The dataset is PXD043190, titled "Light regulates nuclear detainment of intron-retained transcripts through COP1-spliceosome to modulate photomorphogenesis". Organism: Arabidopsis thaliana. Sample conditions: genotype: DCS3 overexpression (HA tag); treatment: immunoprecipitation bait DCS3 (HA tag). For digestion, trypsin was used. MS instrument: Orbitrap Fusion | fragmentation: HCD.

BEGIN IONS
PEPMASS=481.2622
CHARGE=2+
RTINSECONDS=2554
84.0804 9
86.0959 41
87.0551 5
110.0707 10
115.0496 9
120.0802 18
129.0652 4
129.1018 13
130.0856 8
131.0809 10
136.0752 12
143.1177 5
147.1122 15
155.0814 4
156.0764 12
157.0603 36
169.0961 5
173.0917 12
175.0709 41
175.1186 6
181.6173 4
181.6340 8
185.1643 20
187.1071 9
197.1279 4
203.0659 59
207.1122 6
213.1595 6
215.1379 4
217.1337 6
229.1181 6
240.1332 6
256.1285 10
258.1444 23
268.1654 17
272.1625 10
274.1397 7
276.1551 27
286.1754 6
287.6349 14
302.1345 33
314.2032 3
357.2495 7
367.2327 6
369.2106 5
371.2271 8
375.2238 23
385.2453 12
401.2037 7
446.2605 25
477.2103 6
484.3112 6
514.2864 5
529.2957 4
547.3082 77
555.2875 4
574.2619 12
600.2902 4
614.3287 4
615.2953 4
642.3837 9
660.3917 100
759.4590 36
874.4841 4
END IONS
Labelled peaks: 147.1122 (y1 +K), 276.1551 (y2 +E), 375.2238 (y3 +V), 446.2605 (y4 +A), 547.3082 (y5 +T), 660.3917 (y6 +L), 759.4590 (y7 +V), 874.4841 (y8 +D), 203.0659 (b2 +SD), 302.1345 (b3 +V), 129.1018 (y1-H2O), 130.0856 (y1-NH3), 258.1444 (y2-H2O), 529.2957 (y5-H2O), 642.3837 (y6-H2O), 371.2271 (y7-H2O 2+), 175.0709 (a2), 274.1397 (a3), 155.0814 (TA-H2O internal), 173.0917 (TA internal), 185.1643 (VL-CO internal), 197.1279 (LT-H2O internal), 213.1595 (VL internal), 215.1379 (LT internal), 229.1181 (VE internal), 268.1654 (LTA-H2O internal), 272.1625 (TAV internal), 286.1754 (LTA internal), 385.2453 (VLTA internal), 401.2037 (TAVE internal), 84.0804 (imm K-NH3), 86.0959 (imm L/I)
Proposed peptide: SDVLTAVEK (0.99)
Mods: none
Theoretical neutral mass: 960.5128 Da
Precursor mass error: -3.0 ppm
Share of listed intensity explained: 72%
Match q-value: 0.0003
Order taken from the database: none